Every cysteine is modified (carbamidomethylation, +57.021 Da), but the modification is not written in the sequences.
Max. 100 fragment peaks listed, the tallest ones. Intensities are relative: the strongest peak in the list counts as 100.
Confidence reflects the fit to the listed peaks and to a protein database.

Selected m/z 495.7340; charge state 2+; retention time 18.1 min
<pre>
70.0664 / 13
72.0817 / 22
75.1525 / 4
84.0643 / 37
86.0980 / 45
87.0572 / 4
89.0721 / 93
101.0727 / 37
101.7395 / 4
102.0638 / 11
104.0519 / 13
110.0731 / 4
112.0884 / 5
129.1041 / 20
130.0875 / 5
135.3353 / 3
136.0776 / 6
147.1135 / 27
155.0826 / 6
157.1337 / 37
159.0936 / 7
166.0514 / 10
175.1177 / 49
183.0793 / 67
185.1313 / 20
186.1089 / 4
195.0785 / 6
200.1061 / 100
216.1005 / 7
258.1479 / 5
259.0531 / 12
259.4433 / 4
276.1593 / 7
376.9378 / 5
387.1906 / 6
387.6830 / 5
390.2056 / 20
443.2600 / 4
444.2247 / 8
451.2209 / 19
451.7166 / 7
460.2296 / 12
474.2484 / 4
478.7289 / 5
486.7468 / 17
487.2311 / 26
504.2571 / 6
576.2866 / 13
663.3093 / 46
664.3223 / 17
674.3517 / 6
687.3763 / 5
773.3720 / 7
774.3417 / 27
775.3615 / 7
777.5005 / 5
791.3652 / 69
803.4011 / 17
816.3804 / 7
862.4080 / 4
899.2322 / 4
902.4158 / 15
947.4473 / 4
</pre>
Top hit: AQQSWNEK (0.99)
Mods: none
Formula: C42H63N13O15
Theoretical neutral mass: 989.4567 Da
Error: -3.2 ppm
From protein: Transketolase 2 (tktB, P33570)
Species: Escherichia coli
Measured neutral mass: 989.453 Da
Order not fixed by the main ion series: none
Ions assigned:
m/z 200.1061: b2
m/z 791.3652: y6
m/z 183.0793: b2-NH3
m/z 663.3093: y5
m/z 101.0727: Q immonium
m/z 147.1135: y1
m/z 774.3417: y6-NH3
m/z 487.2311: p-NH3++
m/z 390.2056: y3
m/z 129.1041: y1-H2O
m/z 451.2209: y7-H2O++
m/z 486.7468: p-H2O++
m/z 902.4158: y7-NH3
m/z 576.2866: y4
m/z 460.2296: y7++
m/z 216.1005: int(QS)
m/z 451.7166: y7-NH3++
m/z 773.3720: y6-H2O
m/z 159.0936: W immonium
m/z 276.1593: y2
m/z 387.1906: y6-H2O++
m/z 130.0875: y1-NH3
m/z 387.6830: y6-NH3++
m/z 258.1479: y2-H2O
m/z 87.0572: N immonium

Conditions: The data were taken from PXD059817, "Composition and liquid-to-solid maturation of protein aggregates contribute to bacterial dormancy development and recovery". Taxonomy: Escherichia coli. The study examines how protein aggregation, especially of energy-related proteins, drives ATP depletion and dormancy in Escherichia coli, and how aggregates mature from liquid-like condensates to solid aggregates during the transition from persister to viable-but-nonculturable state. Insoluble protein aggregates were isolated from cultures and analysed by proteomics; only one run is deposited. Conditions of this sample: material: cells; extract: insoluble protein aggregates (detergent-washed pellet). Enzymatic digestion was performed using trypsin. The instrument was Q Exactive HF.